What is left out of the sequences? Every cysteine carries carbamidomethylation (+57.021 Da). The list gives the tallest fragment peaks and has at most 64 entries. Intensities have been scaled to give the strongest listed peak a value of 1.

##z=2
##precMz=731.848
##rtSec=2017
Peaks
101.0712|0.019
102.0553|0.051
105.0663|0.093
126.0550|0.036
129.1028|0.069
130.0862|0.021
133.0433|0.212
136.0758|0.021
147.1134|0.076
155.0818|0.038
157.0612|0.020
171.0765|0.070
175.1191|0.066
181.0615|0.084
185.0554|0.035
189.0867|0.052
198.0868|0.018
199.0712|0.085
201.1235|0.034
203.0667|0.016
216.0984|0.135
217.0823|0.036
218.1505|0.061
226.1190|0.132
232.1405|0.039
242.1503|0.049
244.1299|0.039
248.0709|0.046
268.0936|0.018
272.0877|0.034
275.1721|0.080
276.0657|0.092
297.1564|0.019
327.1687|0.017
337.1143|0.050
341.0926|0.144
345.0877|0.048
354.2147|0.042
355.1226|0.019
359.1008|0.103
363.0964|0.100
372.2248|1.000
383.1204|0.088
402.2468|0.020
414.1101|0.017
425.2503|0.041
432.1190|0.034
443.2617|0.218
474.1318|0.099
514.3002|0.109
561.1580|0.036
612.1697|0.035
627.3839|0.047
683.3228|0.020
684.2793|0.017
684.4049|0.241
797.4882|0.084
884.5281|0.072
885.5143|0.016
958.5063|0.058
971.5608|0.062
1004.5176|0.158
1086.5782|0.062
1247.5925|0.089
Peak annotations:
y4: 372.2248
y8: 684.4049
y5: 443.2617
immonium C(cam): 133.0433
int APG: 226.1190
y6: 514.3002
b3-H2O: 359.1008
int SCD: 363.0964
b4-H2O: 474.1318
int CD: 276.0657
b2-H2O: 199.0712
y9: 797.4882
y3: 275.1721
y1: 147.1134
y10: 884.5281
y1-H2O: 129.1028
y11: 971.5608
y12: 1086.5782
y2: 218.1505
a2: 189.0867
a1: 102.0553
int GLA: 242.1503
int SCD-H2O: 345.0877
y7: 627.3839
int SC: 248.0709
y4-H2O: 354.2147
int PG: 155.0818
b5-H2O: 561.1580
b2: 217.0823
int DS-H2O: 185.0554
y2-NH3: 201.1235
y1-NH3: 130.0862
int AAPG: 297.1564
int DS: 203.0667
Proposed sequence: ESCDSSLGLAAPGAK 99%
Protein's organism: Felis catus; Precursor neutral mass: 1461.681 Da; Order taken from the database: E1-S2

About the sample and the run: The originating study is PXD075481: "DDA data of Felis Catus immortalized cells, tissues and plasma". Organism(s): Felis catus. Sample details: material: brain tissue; health: healthy. The sample was digested using trypsin. These are HCD spectra acquired on Q Exactive HF.